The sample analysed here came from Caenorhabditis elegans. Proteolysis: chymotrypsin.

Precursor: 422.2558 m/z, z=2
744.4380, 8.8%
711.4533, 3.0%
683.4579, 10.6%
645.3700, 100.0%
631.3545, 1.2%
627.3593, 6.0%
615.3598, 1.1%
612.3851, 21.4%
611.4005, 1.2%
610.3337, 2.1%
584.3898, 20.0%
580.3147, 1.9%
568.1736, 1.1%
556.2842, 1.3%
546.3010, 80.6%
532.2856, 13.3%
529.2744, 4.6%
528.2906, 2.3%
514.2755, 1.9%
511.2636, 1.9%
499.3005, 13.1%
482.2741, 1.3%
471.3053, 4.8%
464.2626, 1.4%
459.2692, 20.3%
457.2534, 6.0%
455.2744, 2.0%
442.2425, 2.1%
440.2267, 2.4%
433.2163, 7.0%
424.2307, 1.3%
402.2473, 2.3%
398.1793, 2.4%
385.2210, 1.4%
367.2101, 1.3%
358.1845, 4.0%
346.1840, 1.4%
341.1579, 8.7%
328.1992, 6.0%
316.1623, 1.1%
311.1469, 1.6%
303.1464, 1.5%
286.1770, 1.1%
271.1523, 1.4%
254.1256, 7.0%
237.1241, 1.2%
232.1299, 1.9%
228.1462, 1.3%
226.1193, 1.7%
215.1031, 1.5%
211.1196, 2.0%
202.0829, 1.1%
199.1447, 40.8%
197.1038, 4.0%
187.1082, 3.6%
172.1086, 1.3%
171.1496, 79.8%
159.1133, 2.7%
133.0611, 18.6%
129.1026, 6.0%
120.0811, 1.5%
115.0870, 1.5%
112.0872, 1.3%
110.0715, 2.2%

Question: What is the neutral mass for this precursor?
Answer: Mass (neutral) 842.497 Da, computed as (m/z − 1.00728) × 2.

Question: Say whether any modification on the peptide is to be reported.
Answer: No, there is none to report.

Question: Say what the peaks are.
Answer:
402.2473 → y4
459.2692 → y5
546.3010 → y6
645.3700 → y7
744.4380 → y8
199.1447 → b2
328.1992 → b7²⁺
385.2210 → y4-NH3
442.2425 → y5-NH3
528.2906 → y6-H2O
529.2744 → y6-NH3
627.3593 → y7-H2O
171.1496 → a2
159.1133 → int(VS-CO)
187.1082 → int(VS)
202.0829 → int(SGG)
271.1523 → int(GGR)
286.1770 → int(VVS)
358.1845 → int(SGGR)
112.0872 → Imm-R-NH3

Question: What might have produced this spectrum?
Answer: VVVSGGRGL - firm